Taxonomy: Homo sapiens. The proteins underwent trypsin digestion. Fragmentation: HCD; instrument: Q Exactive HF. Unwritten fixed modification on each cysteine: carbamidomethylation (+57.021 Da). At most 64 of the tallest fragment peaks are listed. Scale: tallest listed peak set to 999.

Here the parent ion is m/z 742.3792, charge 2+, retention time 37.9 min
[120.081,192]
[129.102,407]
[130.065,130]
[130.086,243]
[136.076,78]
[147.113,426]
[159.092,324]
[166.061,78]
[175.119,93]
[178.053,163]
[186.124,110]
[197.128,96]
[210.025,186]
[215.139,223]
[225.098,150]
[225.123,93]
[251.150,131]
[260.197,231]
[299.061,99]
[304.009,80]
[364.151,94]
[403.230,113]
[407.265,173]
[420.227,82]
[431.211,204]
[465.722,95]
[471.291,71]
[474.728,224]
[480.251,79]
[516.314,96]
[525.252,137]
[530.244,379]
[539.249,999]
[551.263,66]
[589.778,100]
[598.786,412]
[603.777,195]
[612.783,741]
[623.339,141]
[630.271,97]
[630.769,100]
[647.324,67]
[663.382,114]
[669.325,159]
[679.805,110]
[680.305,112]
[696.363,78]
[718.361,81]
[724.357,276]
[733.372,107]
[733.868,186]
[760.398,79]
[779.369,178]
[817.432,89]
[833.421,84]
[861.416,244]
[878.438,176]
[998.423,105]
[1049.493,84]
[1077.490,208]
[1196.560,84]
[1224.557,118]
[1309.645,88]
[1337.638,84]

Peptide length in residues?
Residue count: 11.

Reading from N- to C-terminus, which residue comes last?
Lysine, symbol K.

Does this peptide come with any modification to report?
The answer is no.

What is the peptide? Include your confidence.
RFSWFHSEFLK (confident, 99%)

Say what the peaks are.
539.249,b8++
612.783,b9++
147.113,y1+
129.102,y1-H2O+
530.244,b8-H2O++
159.092,immonium W
724.357,b5+
861.416,b6+
130.086,y1-NH3+
260.197,y2+
474.728,b7++
1077.490,b8+
431.211,b6++
603.777,b9-H2O++
120.081,immonium F
733.868,prec-NH3++
407.265,y3+
669.325,b10++
225.098,internal HS
623.339,y5+
1224.557,b9+
733.372,prec-H2O++
465.722,b7-H2O++
364.151,internal SEF
1309.645,y10-H2O+
833.421,a6+
1196.560,a9+
1049.493,a8+
1337.638,b10+
760.398,y6+
696.363,a5+

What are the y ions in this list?
y1, y2, y3, y5 and y6.

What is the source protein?
KH domain-containing protein 3 (KHDC3L, Q587J8), residues 30 to 40.